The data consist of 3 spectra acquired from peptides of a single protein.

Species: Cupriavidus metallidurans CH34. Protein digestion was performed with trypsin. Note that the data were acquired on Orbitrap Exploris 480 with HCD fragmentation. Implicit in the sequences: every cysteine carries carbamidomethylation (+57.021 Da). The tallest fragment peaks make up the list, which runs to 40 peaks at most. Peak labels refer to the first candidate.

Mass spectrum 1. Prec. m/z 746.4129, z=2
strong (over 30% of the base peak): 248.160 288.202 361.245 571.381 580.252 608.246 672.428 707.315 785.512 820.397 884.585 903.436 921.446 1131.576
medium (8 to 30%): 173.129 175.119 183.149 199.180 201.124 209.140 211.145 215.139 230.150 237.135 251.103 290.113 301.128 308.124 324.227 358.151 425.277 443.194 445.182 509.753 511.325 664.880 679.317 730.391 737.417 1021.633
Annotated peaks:
248.160: y2
571.381: y5
608.246: b5
707.315: b6
921.446: b8
580.252: a5
884.585: y8
820.397: b7
1131.576: b10
785.512: y7
672.428: y6
361.245: y3
903.436: b8-18
679.317: a6
230.150: y2-18
511.325: y9^2+
290.113: b3-18
237.135: internal HV
1021.633: y9
209.140: internal HV-28
183.149: internal PL-28
211.145: internal PL
215.139: internal IT
308.124: b3
301.128: internal YH
425.277: internal ITPL
358.151: internal GYH
251.103: b2
509.753: b9^2+
324.227: internal PLL
445.182: internal SGYH
664.880: y12^2+
Candidates: {"YSGYHVITPLLTK": "99%"}

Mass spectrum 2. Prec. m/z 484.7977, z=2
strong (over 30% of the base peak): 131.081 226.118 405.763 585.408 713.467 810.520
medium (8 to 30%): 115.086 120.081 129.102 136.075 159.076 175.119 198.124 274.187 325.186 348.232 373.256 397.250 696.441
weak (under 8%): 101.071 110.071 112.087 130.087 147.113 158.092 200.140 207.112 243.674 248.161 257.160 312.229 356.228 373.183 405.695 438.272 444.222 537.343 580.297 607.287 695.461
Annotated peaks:
585.408: y5
226.118: internal PQ
713.467: y6
405.763: y7^2+
810.520: y7
131.081: a2
397.250: y7-17^2+
175.119: y1
696.441: y6-17
198.124: internal PQ-28
159.076: b2
325.186: internal PQV
373.256: y3
274.187: y2
257.160: y2-17
101.071: imm(Q)
438.272: internal PQVL
537.343: internal PQVLV
312.229: internal VLV
158.092: y1-17
356.228: y3-17
243.674: y4^2+
112.087: imm(R-17)
Candidates: {"SAPQVLVVR": "99%"}

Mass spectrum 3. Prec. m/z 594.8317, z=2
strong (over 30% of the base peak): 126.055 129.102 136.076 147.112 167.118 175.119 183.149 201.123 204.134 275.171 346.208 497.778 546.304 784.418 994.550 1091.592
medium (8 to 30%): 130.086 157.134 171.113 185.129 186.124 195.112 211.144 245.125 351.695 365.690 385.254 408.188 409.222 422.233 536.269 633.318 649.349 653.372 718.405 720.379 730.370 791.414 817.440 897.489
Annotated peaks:
546.304: y11^2+
994.550: y10
497.778: y10^2+
129.102: y1-18
204.134: y2
275.171: y3
784.418: y8
183.149: internal PL-28
167.118: a2
147.112: y1
346.208: y4
1091.592: y11
211.144: internal PL
130.086: y1-17
633.318: internal PPLMGH
195.112: b2
157.134: internal IA-28
653.372: y7
649.349: internal PLMGHI
730.370: b7
186.124: y2-18
365.690: b7^2+
897.489: y9
422.233: b8^2+
185.129: internal IA
Candidates: {"PPPLMGHIAAGK": "99%"}

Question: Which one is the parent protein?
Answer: Extra-cytoplasmic Solute Receptor (bug, Q1LLH4).

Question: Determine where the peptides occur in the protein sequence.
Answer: YSGYHVITPLLTK (97-109), SAPQVLVVR (126-134), PPPLMGHIAAGK (209-220).

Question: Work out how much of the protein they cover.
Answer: 34 of the 326 residues, or 10%.